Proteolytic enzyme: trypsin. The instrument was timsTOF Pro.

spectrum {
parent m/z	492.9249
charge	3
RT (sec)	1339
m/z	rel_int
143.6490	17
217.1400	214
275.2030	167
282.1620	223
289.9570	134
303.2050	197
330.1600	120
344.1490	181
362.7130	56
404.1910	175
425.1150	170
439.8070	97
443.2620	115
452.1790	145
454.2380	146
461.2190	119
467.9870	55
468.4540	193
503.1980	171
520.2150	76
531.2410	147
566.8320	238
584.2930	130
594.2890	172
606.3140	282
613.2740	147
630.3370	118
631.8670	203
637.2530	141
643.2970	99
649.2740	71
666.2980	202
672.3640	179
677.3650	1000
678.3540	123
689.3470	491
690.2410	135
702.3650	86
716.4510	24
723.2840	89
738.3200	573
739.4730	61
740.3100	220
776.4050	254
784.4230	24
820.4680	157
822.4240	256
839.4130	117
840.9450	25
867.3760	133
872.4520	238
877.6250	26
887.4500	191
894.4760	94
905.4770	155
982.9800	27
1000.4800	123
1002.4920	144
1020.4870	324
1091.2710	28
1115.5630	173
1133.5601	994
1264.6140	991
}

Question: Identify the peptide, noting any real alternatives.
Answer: VLMIDEVASEDKK
Confidence in the match: 98%
Other possibilities: none found

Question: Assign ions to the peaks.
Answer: 1133.5601 is y10 | 1264.6140 is y11 | 689.3470 is y12(2+) | 1020.4870 is y9 | 606.3140 is y5 | 776.4050 is y7 | 887.4500 is y8-H2O | 1115.5630 is y10-H2O | 275.2030 is y2 | 1002.4920 is y9-H2O

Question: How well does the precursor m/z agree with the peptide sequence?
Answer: Against the calculated m/z of 492.9253, the error is -0.9 ppm.

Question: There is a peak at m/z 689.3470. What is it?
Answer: Identity of m/z 689.3470: y12(2+) - the last 12 residues (LMIDEVASEDKK), charge 2+.